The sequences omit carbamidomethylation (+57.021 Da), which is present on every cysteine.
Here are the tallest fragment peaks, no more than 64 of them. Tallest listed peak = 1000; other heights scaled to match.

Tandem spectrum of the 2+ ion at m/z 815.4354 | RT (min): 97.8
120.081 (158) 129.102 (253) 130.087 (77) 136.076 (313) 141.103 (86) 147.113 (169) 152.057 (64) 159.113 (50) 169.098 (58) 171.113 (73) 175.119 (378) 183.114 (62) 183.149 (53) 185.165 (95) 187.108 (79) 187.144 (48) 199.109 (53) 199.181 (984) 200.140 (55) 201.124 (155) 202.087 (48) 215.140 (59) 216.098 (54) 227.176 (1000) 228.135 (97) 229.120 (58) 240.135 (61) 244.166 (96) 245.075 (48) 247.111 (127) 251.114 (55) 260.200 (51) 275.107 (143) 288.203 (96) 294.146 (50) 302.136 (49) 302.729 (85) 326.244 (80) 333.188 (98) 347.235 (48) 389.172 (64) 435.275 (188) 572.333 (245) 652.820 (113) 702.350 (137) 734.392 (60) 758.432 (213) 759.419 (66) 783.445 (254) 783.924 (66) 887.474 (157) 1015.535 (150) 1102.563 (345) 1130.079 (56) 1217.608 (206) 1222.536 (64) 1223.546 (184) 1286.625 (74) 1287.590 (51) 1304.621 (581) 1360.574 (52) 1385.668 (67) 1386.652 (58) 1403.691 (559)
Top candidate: IIVSDSQESVHFLR
How sure: 99%
Modified residues: none
Molecular formula: C72H116N20O23
Calculated mass: 1628.8522 Da
Error: +2.5 ppm
Intensity explained: 60%
Cleavages seen: 10 of 13
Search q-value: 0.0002
Taxon: Caenorhabditis elegans
Observed mass: 1628.856 Da
Residues whose order the peaks leave open: S4-D5, S9-V10
Assigned peaks:
120.081 (158) [immonium F] 129.102 (253) [?] 130.087 (77) [?] 136.076 (313) [?] 141.103 (86) [?] 147.113 (169) [?] 152.057 (64) [?] 159.113 (50) [VS-CO internal] 169.098 (58) [VS-H2O internal] 171.113 (73) [?] 175.119 (378) [y1] 183.114 (62) [?] 183.149 (53) [?] 185.165 (95) [?] 187.108 (79) [VS internal] 187.144 (48) [?] 199.109 (53) [?] 199.181 (984) [a2] 200.140 (55) [?] 201.124 (155) [?] 202.087 (48) [?] 215.140 (59) [?] 216.098 (54) [SQ internal] 227.176 (1000) [b2] 228.135 (97) [?] 229.120 (58) [?] 240.135 (61) [?] 244.166 (96) [?] 245.075 (48) [?] 247.111 (127) [?] 251.114 (55) [?] 260.200 (51) [?] 275.107 (143) [?] 288.203 (96) [y2] 294.146 (50) [?] 302.136 (49) [VSD internal] 302.729 (85) [?] 326.244 (80) [b3] 333.188 (98) [?] 347.235 (48) [?] 389.172 (64) [?] 435.275 (188) [y3] 572.333 (245) [y4] 652.820 (113) [y11^2] 702.350 (137) [y12^2] 734.392 (60) [?] 758.432 (213) [y6] 759.419 (66) [?] 783.445 (254) [?] 783.924 (66) [?] 887.474 (157) [y7] 1015.535 (150) [y8] 1102.563 (345) [y9] 1130.079 (56) [?] 1217.608 (206) [?] 1222.536 (64) [?] 1223.546 (184) [?] 1286.625 (74) [y11-H2O] 1287.590 (51) [y11-NH3] 1304.621 (581) [y11] 1360.574 (52) [?] 1385.668 (67) [?] 1386.652 (58) [?] 1403.691 (559) [y12]

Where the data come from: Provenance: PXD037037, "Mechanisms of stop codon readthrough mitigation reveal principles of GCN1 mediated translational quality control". Species in the dataset: Caenorhabditis elegans and Homo sapiens. The proteins underwent trypsin digestion. Instrument and fragmentation method: Q Exactive HF, HCD.